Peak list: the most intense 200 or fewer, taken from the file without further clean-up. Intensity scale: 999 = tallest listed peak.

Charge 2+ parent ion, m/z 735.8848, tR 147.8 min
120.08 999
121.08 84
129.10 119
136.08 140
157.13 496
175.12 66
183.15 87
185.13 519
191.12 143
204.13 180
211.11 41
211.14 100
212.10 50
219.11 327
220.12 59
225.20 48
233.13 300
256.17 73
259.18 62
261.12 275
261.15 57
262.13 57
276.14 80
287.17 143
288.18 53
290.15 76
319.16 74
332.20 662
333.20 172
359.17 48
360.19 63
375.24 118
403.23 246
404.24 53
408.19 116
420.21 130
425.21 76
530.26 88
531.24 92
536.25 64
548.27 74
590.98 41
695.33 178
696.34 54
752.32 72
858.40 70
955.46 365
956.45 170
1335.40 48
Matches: {"AIFALPYFQTDGK": "confident, 99%"}
Chemical formula: C71H103N15O19
Monoisotopic mass: 1469.7555 Da
Precursor mass error: -0.3 ppm
Matched intensity: 86%
Protein: Periplasmic chaperone PpiD (ppiD, B4EU57)
Residues: 120-132
Taxon: Proteus mirabilis
Precursor neutral mass: 1469.755 Da
Peptide ends: one end was not made by the enzyme
Peak assignments:
- 120.08: imm F
- 332.20: b3
- 185.13: b2
- 157.13: a2
- 955.46: y8
- 219.11: internal FA
- 233.13: internal PY-28
- 261.12: internal PY
- 403.23: b4
- 204.13: y2
- 695.33: y6
- 333.20: b3 M+1
- 191.12: internal FA-28
- 136.08: imm Y
- 420.21: y4
- 129.10: y1-18
- 375.24: a4
- 408.19: internal PYF
- 211.14: internal LP
- 531.24: y5-17
- 530.26: y5-18
- 183.15: internal LP-28
- 121.08: imm F M+1
- 276.14: internal FQ
- 319.16: y3
- 548.27: y5
- 752.32: internal PYFQTD
- 858.40: y7
- 536.25: internal PYFQ
- 220.12: internal FA M+1
- 262.13: internal PY M+1
- 696.34: y6 M+1
- 404.24: b4 M+1

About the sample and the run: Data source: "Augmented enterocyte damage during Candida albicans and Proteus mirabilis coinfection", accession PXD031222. The study's record names Candida albicans and Proteus mirabilis HI4320. Conditions of this sample: strain: HI4320; medium: KBM cell culture medium; treatment: none (unconditioned medium); time: 5 h. The peptides result from digestion with trypsin. Recorded on Q Exactive HF.